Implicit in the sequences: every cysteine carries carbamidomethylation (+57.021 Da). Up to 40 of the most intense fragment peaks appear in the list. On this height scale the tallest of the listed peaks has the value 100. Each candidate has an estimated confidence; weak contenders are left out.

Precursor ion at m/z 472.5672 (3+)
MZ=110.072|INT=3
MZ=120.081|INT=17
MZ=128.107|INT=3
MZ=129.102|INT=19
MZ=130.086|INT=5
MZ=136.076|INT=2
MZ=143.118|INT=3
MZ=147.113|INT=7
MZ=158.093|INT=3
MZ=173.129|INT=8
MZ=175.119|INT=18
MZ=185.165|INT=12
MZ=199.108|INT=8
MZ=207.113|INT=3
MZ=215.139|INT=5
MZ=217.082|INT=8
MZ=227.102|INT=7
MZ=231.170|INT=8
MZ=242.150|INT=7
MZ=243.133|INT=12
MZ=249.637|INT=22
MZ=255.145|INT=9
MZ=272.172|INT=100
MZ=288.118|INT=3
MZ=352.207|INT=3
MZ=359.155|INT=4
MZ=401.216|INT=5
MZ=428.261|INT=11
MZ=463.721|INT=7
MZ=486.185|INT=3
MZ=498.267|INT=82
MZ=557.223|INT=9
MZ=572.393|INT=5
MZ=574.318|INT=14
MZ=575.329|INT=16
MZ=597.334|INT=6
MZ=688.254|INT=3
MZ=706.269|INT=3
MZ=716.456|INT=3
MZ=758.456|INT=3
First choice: TDAAMSELVPEPR 99%
Modified residues: none | Molecular formula: C59H98N16O22S | Matched intensity: 64% | Bonds covered: 9 of 12 | From protein: Neuronal-specific septin-3 (SEPTIN3, Q9UH03) | Residues: 10-22 | Organism: Homo sapiens
Ion assignments: y1-NH3 at 158.09; y1 at 175.12; internal-PE-CO at 199.11; internal-EL-CO at 215.14; b2 at 217.08; internal-PE at 227.10; internal-EL at 243.13; y4++ at 249.64; y2-NH3 at 255.15; y2 at 272.17; b3 at 288.12; b4 at 359.16; y3 at 401.22; y4 at 498.27; y5 at 597.33; b7-H2O at 688.25; b7 at 706.27

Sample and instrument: Sample species: Homo sapiens. The digest was prepared with trypsin. Ion dissociation was performed by HCD.